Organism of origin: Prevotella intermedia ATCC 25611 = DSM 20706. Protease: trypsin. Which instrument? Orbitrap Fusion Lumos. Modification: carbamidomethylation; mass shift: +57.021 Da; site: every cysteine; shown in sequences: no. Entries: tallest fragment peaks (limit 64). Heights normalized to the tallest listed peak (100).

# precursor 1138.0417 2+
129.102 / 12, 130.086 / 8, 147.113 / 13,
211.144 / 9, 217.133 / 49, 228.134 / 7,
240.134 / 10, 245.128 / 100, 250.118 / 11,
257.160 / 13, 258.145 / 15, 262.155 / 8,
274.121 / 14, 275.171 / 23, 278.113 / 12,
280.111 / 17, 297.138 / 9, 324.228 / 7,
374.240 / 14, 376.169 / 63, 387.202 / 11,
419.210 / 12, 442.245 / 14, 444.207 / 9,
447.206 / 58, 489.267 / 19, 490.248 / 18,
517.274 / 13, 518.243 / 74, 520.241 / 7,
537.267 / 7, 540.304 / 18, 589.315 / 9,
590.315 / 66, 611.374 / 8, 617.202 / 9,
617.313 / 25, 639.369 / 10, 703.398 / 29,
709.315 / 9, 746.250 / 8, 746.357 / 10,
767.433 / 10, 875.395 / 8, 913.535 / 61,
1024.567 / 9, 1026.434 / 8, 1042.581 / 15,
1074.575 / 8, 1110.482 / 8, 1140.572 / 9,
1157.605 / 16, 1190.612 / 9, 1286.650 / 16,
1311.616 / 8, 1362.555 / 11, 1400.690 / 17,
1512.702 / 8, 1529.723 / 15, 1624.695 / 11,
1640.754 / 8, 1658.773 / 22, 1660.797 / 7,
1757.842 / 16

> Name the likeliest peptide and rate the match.
- PFMAAVEENEDEPIITDVQK, 99%

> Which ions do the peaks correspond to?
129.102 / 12 y1-H2O, 130.086 / 8 y1-NH3, 147.113 / 13 y1,
211.144 / 9 int PI, 217.133 / 49 a2, 228.134 / 7 int VQ,
240.134 / 10 ?, 245.128 / 100 b2, 250.118 / 11 ?,
257.160 / 13 y2-H2O, 258.145 / 15 y2-NH3, 262.155 / 8 ?,
274.121 / 14 int MAA, 275.171 / 23 y2, 278.113 / 12 ?,
280.111 / 17 ?, 297.138 / 9 ?, 324.228 / 7 int PII,
374.240 / 14 y3, 376.169 / 63 b3, 387.202 / 11 ?,
419.210 / 12 a4, 442.245 / 14 ?, 444.207 / 9 int TDVQ,
447.206 / 58 b4, 489.267 / 19 y4, 490.248 / 18 a5,
517.274 / 13 ?, 518.243 / 74 b5, 520.241 / 7 ?,
537.267 / 7 ?, 540.304 / 18 int PIITD, 589.315 / 9 a6,
590.315 / 66 y5, 611.374 / 8 ?, 617.202 / 9 ?,
617.313 / 25 b6, 639.369 / 10 int PIITDV, 703.398 / 29 y6,
709.315 / 9 ?, 746.250 / 8 ?, 746.357 / 10 b7,
767.433 / 10 ?, 875.395 / 8 b8, 913.535 / 61 y8,
1024.567 / 9 y9-H2O, 1026.434 / 8 ?, 1042.581 / 15 y9,
1074.575 / 8 ?, 1110.482 / 8 ?, 1140.572 / 9 y10-NH3,
1157.605 / 16 y10, 1190.612 / 9 ?, 1286.650 / 16 y11,
1311.616 / 8 ?, 1362.555 / 11 b12, 1400.690 / 17 y12,
1512.702 / 8 y13-NH3, 1529.723 / 15 y13, 1624.695 / 11 ?,
1640.754 / 8 y14-H2O, 1658.773 / 22 y14, 1660.797 / 7 ?,
1757.842 / 16 y15

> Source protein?
FtsK/SpoIIIE family cell division protein (PIOMA14_II_0668, A0A0T7APX3), residues 543 to 562; number of other genes with the same peptide: 10.

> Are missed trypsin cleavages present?
Zero.